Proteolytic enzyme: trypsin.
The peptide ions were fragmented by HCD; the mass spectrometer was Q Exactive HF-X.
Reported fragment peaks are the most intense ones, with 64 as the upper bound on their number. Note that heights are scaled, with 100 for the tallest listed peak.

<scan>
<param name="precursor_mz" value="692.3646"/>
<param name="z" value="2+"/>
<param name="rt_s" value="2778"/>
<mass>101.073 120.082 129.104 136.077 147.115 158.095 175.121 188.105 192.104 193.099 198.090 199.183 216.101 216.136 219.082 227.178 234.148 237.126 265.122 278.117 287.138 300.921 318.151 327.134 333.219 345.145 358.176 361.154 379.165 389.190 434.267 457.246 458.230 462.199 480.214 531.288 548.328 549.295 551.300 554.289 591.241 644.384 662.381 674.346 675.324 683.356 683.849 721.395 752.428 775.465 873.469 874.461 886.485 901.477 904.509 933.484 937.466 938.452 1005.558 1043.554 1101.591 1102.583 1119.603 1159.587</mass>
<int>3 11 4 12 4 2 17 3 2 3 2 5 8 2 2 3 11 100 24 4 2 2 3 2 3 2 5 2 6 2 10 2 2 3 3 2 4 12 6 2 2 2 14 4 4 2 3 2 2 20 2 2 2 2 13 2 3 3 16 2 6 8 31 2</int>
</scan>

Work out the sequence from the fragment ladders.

Neutral mass 1382.715 Da (precursor m/z 692.3646, 2+).

The y ions, taken from the C-terminus, build up from water plus a proton (19.018):
y1 147.115: +128.097 = K
y2 234.148: +87.033 = S
y3 333.219: +99.071 = V
y4 434.267: +101.048 = T
y5 549.295: +115.028 = D
y6 662.381: +113.086 = L/I
y7 775.465: +113.084 = L/I
y8 904.509: +129.044 = E
y9 1005.558: +101.049 = T
y10 1119.603: +114.045 = N
Going from the last y ion to the whole peptide (MH+): 264.12 = maybe T + Y; order not shown

Reading the b ions from the N-terminus, with a proton (1.007) as the start:
b2 265.122: +264.115 = maybe T + Y; order not shown
b3 379.165: +114.043 = N
b4 480.214: +101.049 = T

Together the steps give (264.115 Da)NTELLDTVSK, with each open stretch written as its mass. L = Leu or Ile.

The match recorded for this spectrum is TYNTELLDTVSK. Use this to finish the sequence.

264.115 Da is TY, whose residues add up to 264.111.
Total: 1382.693 Da calculated, 1382.715 Da from the precursor.

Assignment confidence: confident
What each peak is: 147.115 is y1+ | 234.148 is y2+ | 333.219 is y3+ | 434.267 is y4+ | 549.295 is y5+ | 662.381 is y6+ | 775.465 is y7+ | 904.509 is y8+ | 1005.558 is y9+ | 1119.603 is y10+ | 265.122 is b2+ | 379.165 is b3+ | 480.214 is b4+ | 129.104 is y1-H2O+ | 216.136 is y2-H2O+ | 531.288 is y5-H2O+ | 1101.591 is y10-H2O+ | 1102.583 is y10-NH3+ | 551.300 is y10-H2O++ | 361.154 is b3-H2O+ | 462.199 is b4-H2O+ | 237.126 is a2+ | 683.356 is precursor-H2O++ | 683.849 is precursor-NH3++ | 188.105 is internal-NT-CO | 198.090 is internal-NT-H2O | 199.183 is internal-LL-CO | 216.101 is internal-NT | 227.178 is internal-LL | 278.117 is internal-YN | 327.134 is internal-NTE-H2O | 345.145 is internal-NTE | 458.230 is internal-NTEL | 136.077 is Y immonium